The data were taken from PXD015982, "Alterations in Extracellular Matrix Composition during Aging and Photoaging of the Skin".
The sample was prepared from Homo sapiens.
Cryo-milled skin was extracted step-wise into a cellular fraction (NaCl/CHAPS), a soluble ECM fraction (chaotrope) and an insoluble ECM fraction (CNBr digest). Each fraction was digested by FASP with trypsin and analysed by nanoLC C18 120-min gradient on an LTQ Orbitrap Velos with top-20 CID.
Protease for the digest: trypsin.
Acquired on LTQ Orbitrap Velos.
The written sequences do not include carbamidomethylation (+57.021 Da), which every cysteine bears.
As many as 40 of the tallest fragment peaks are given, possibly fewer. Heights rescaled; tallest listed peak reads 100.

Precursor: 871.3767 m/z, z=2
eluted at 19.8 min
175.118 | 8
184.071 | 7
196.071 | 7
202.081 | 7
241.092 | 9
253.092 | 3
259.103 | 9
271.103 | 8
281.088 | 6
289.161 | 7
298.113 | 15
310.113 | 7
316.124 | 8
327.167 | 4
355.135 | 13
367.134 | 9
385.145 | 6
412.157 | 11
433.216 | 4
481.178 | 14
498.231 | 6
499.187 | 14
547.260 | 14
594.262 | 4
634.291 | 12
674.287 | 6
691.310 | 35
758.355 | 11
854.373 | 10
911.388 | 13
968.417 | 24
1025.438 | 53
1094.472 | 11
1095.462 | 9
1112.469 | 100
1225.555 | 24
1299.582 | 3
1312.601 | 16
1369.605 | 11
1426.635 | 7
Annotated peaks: 175.118 is y1+; 184.071 is b3-H2O+; 202.081 is b3+; 241.092 is b4-H2O+; 259.103 is b4+; 289.161 is y3+; 298.113 is b5-H2O+; 316.124 is b5+; 355.135 is b6-H2O+; 412.157 is b7-H2O+; 433.216 is y5+; 499.187 is b8-H2O+; 547.260 is y7+; 634.291 is y8+; 674.287 is y9-NH3+; 691.310 is y9+; 854.373 is y10+; 911.388 is y11+; 968.417 is y12+; 1025.438 is y13+; 1112.469 is y14+; 1225.555 is y15+; 1369.605 is y17+; 1426.635 is y18+
Leading candidate: GGSGGGGSISGGGYGSGGGSGGR (secure)
Modified residues: none
Formula: C66H104N26O30
Theoretical neutral mass: 1740.7412 Da
Precursor error: -1.3 ppm
Matched intensity: 77%
Bond coverage: 16 of 22
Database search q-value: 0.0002
Protein: Keratin, type II cytoskeletal 2 epidermal (KRT2, P35908)
Taxon: Homo sapiens
Measured neutral mass: 1740.739 Da
Order not shown by the fragments: G1-S3, G7-S8, G19-S20